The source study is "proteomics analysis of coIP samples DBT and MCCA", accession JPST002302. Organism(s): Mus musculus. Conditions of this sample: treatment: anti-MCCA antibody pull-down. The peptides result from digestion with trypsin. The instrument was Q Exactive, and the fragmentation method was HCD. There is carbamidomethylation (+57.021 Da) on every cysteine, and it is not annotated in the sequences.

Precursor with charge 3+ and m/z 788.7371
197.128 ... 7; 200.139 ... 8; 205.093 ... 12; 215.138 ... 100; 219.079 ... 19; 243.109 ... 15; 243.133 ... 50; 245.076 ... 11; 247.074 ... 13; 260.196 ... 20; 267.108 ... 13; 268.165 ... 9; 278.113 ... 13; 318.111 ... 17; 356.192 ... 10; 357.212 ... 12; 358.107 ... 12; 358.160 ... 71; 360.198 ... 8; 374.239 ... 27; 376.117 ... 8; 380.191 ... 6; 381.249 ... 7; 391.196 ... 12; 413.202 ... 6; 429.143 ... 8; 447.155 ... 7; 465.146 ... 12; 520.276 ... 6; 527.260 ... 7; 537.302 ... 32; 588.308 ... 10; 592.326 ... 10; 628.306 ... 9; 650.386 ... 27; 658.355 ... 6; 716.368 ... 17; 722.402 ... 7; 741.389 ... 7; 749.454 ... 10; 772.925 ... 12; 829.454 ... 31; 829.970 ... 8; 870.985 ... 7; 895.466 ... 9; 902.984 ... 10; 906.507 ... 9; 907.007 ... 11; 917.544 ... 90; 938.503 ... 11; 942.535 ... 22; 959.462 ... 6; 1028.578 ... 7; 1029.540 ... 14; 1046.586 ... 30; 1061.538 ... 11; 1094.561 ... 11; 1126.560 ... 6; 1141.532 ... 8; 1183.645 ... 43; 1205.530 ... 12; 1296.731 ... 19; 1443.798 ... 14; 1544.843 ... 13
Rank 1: IEDMAM(+15.99)LTFLHEPAVLYNLK (99%)
PTMs: oxidation on M6
Chemical formula: C108H170N24O31S2
Calculated mass: 2363.1905 Da
Share of listed intensity explained: 78%
Bond coverage: 15 of 19
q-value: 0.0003
Measured neutral mass: 2363.189 Da
Peak labels:
215.138: a2
219.079: internal-AM(+15.99)
243.133: b2
245.076: internal-ED
247.074: internal-DM
260.196: y2
267.108: internal-HE
268.165: internal-PAV
278.113: internal-YN
318.111: internal-DMA
357.212: y3-NH3
358.107: internal-EDM-H2O
358.160: b3
374.239: y3
376.117: internal-EDM
380.191: internal-LHE
381.249: internal-PAVL
391.196: internal-LYN
447.155: internal-EDMA
465.146: internal-DMAM(+15.99)
520.276: y4-NH3
527.260: internal-FLHE
537.302: y4
592.326: y10^2
650.386: y5
658.355: internal-PAVLYN
722.402: y12^2
749.454: y6
772.925: y13^2
870.985: y15-CH4SO^2
902.984: y15^2
906.507: y16-CH4SO^2
907.007: y16-CH4SO^2 isotope
917.544: y8
938.503: y16^2
1028.578: y9-H2O
1029.540: y18-CH4SO^2
1046.586: y9
1061.538: y18^2
1183.645: y10
1296.731: y11
1443.798: y12
1544.843: y13